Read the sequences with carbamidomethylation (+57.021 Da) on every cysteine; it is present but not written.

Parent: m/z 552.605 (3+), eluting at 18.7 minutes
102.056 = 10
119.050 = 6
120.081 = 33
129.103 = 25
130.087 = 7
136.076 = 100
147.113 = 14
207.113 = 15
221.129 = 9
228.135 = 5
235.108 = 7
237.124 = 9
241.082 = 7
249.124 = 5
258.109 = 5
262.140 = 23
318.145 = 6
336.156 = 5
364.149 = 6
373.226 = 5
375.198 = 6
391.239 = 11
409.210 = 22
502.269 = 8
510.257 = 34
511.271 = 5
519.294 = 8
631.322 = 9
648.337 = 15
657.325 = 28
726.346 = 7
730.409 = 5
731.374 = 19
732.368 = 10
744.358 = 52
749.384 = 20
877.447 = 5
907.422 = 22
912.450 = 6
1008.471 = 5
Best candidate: KYVQETYSFTFDK - confident
Elemental formula: C78H110N16O24 | Explained intensity: 91% | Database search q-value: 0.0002 | Source protein: Uncharacterized protein (PF3D7_1404200, Q8IM52) | Position in protein: 60-72 | Neutral mass: 1654.793 Da
Peak annotations:
102.056 = 10 [imm. E]
119.050 = 6 [?]
120.081 = 33 [imm. F]
129.103 = 25 [y1-H2O+]
130.087 = 7 [y1-NH3+]
136.076 = 100 [imm. Y]
147.113 = 14 [y1+]
207.113 = 15 [internal SF-CO]
221.129 = 9 [internal FT-CO]
228.135 = 5 [internal VQ]
235.108 = 7 [internal SF]
237.124 = 9 [?]
241.082 = 7 [?]
249.124 = 5 [internal FT]
258.109 = 5 [internal QE]
262.140 = 23 [y2+]
318.145 = 6 [internal SFT-H2O]
336.156 = 5 [internal SFT]
364.149 = 6 [internal TFD]
373.226 = 5 [b3-H2O+]
375.198 = 6 [b6++]
391.239 = 11 [b3+]
409.210 = 22 [y3+]
502.269 = 8 [b4-NH3+]
510.257 = 34 [y4+]
511.271 = 5 [?]
519.294 = 8 [b4+]
631.322 = 9 [?]
648.337 = 15 [b5+]
657.325 = 28 [y5+]
726.346 = 7 [y6-H2O+]
730.409 = 5 [?]
731.374 = 19 [b6-H2O+]
732.368 = 10 [?]
744.358 = 52 [y6+]
749.384 = 20 [b6+]
877.447 = 5 [?]
907.422 = 22 [y7+]
912.450 = 6 [b7+]
1008.471 = 5 [y8+]

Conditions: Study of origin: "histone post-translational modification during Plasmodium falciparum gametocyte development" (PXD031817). This sample is of Plasmodium falciparum 3D7 origin. Conditions of this sample: strain: 3D7; material: gametocytes; extract: acid-extracted histones, in-gel digest. The digestion used trypsin. The measurements were made on Q Exactive Plus.